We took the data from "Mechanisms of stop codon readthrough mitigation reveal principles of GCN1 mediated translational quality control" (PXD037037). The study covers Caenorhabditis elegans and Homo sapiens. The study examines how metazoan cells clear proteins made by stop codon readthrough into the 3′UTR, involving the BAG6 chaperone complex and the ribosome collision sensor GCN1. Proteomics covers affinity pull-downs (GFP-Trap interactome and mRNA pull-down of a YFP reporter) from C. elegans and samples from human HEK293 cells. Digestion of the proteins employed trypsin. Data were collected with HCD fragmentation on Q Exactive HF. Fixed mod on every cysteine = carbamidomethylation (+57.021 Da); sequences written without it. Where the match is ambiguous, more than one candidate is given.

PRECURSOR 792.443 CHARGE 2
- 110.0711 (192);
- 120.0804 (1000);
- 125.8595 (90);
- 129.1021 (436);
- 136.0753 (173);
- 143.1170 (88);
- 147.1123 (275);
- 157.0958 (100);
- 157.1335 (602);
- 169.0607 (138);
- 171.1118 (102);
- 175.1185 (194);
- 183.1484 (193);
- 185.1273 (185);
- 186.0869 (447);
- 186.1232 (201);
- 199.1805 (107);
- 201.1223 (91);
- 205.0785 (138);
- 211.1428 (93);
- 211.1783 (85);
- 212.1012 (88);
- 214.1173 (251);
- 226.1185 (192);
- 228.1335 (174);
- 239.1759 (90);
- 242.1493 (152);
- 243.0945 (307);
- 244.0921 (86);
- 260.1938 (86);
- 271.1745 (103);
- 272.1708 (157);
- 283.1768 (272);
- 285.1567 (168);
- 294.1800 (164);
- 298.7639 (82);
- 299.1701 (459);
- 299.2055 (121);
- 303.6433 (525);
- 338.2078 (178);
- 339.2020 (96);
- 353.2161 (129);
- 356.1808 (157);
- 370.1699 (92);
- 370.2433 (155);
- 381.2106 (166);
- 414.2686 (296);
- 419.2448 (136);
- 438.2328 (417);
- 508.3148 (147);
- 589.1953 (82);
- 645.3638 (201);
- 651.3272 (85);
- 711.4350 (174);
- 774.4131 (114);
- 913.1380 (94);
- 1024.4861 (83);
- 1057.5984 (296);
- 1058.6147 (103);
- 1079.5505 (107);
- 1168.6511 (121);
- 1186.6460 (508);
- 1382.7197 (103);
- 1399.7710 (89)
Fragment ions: 120.0804: immonium F; 157.1335: a2; 1186.6460: y10; 299.1701: b4; 129.1021: y1-H2O; 1057.5984: y9; 147.1123: y1; 214.1173: internal-GGV; 645.3638: y5; 110.0711: immonium H; 185.1273: b2; 228.1335: internal-LGG; 294.1800: y2; 242.1493: b3; 508.3148: y4; 774.4131: y6; 271.1745: a4; 1382.7197: y13-NH3
Candidate: ALGGVEGILEHTLFK [99%]
Modifications: none; Calculated monoisotopic mass: 1582.8719 Da; Share of listed intensity explained: 43%; Backbone bonds with an ion: 10 of 14; Protein match: Pre-mRNA-processing-splicing factor 8 (PRPF8, Q6P2Q9); Protein positions: 1477-1491; Organism: Homo sapiens; Precursor neutral mass: 1582.871 Da; Cleavage: one end was not made by the enzyme; Residues whose order the peaks leave open: A1-L2, G7-L9, T12-L13